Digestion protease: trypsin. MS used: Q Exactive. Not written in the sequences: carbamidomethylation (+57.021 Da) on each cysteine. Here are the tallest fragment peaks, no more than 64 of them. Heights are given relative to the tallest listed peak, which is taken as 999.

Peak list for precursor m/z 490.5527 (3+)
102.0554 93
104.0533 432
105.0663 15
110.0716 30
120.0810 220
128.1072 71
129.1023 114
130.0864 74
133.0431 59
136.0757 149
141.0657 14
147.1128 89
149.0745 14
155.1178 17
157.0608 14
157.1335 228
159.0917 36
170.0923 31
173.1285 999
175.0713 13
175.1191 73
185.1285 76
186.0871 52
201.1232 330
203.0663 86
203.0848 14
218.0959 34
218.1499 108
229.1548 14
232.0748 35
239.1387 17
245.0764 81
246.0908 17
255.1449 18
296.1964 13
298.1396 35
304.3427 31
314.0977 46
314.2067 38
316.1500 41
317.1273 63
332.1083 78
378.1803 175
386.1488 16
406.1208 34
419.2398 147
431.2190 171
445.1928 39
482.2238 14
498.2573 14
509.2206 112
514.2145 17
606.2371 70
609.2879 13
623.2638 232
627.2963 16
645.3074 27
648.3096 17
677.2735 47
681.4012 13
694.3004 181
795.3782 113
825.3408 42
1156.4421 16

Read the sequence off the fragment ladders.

The precursor is at m/z 490.5527, its charge is 3+, and its neutral mass is 1468.636 Da.

y ladder from the C-terminus, baseline water + proton = 19.018:
y1 147.1128: +128.0950 = K
y2 218.1499: +71.0371 = A
y3 378.1803: +160.0304 = C(+57.02)
y4 509.2206: +131.0403 = M
y5 623.2638: +114.0432 = N
y6 694.3004: +71.0366 = A
y7 825.3408: +131.0404 = M
y? 1156.4421: +331.1013 = a gap, not read here
MH+ minus the last y ion: 313.20 = a gap, not read here

b series, read from the N-terminus, beginning at a proton (1.007):
b2 201.1232: +200.1159 = maybe L/I + S, or T + V; order not shown
b3 314.2067: +113.0835 = L/I
b? 645.3074: +331.1007 = a gap, not read here

From these steps alone: [gap 200.1159]L[gap 331.1007]MANMCAK. Any L could be I.

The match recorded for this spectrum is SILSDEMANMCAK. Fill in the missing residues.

200.1159 Da is SI, whose residues add up to 200.116.
331.1007 Da is SDE, whose residues add up to 331.102.
Its calculated mass is 1468.636 Da, and the precursor gives 1468.636.

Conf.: 99%
Fragment assignments: 147.1128 y1, 218.1499 y2, 378.1803 y3, 509.2206 y4, 623.2638 y5, 694.3004 y6, 825.3408 y7, 1156.4421 y10, 201.1232 b2, 314.2067 b3, 645.3074 b6, 129.1023 y1-H2O, 130.0864 y1-NH3, 606.2371 y5-NH3, 677.2735 y6-NH3, 296.1964 b3-H2O, 498.2573 b5-H2O, 627.2963 b6-H2O, 173.1285 a2, 175.0713 internal SD-CO, 186.0871 internal AN, 203.0663 internal SD, 203.0848 internal MA, 218.0959 internal NM-CO, 232.0748 internal CA, 245.0764 internal DE, 246.0908 internal NM, 298.1396 internal LSD-H2O, 314.0977 internal SDE-H2O, 316.1500 internal LSD, 317.1273 internal MAN, 332.1083 internal SDE, 406.1208 internal NMC, 445.1928 internal LSDE, 102.0554 E immonium, 104.0533 M immonium, 133.0431 C(cam) immonium